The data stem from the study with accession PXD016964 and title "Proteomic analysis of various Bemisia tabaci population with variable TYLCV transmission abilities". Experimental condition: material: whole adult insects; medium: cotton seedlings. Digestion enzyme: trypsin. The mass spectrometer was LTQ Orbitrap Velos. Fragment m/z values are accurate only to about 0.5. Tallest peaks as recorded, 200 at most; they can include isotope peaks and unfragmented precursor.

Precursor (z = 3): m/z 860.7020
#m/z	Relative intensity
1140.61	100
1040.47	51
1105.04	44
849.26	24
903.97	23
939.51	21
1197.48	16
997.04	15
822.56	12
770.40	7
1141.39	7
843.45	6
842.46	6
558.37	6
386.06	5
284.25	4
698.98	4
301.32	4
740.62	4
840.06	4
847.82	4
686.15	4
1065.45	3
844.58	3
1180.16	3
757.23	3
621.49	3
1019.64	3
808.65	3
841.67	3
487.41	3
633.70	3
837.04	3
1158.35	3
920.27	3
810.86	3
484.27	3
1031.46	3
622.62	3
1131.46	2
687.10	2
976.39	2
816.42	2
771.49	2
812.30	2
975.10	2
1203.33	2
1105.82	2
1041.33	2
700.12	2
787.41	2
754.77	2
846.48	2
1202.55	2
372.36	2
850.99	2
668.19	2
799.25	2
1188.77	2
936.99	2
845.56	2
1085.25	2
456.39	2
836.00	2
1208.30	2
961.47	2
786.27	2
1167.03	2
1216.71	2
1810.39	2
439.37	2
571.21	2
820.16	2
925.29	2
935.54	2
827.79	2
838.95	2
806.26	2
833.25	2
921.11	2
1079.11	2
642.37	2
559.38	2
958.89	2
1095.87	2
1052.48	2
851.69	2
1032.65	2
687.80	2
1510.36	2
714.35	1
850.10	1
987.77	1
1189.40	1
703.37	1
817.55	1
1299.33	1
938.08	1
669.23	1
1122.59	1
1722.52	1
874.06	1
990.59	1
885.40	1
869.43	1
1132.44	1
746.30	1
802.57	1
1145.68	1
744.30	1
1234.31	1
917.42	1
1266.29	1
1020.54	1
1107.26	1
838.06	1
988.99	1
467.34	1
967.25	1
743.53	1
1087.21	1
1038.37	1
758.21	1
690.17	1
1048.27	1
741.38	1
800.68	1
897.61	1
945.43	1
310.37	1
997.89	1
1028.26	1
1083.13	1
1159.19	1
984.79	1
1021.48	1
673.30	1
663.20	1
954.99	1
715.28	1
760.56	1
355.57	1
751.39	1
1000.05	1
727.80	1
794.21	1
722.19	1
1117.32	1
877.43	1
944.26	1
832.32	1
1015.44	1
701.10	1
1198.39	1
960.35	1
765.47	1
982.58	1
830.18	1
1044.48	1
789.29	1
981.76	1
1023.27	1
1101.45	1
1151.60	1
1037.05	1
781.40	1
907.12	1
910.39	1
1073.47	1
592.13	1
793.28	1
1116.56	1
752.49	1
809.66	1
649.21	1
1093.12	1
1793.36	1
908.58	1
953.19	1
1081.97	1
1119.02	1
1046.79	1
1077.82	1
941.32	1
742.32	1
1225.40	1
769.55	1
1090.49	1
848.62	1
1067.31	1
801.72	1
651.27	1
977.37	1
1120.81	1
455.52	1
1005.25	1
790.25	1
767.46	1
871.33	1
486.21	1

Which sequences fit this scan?
WNAESDAYYTLC(mmts)MTDPDAPSRK
Certainty: very high, 99%

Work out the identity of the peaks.
1140.61: y(20)++; 1040.47: y(18)++; 1105.04: y(19)++; 903.97: y(15)++; 939.51: y(16)++; 1197.48: y(21)++; 997.04: y(17)++; 822.56: y(14)++; 770.40: y(7); 558.37: y(5); 301.32: b(2); 757.23: b(7)-NH3; 487.41: y(4); 633.70: y(11)++; 484.27: b(4)-NH3; 771.49: y(7) isotope; 559.38: y(5) isotope; 758.21: b(7)-NH3 isotope

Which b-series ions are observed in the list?
b2.

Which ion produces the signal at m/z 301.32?
At m/z 301.32 the ion is b(2), which denotes the first 2 residues (WN), charge 1+.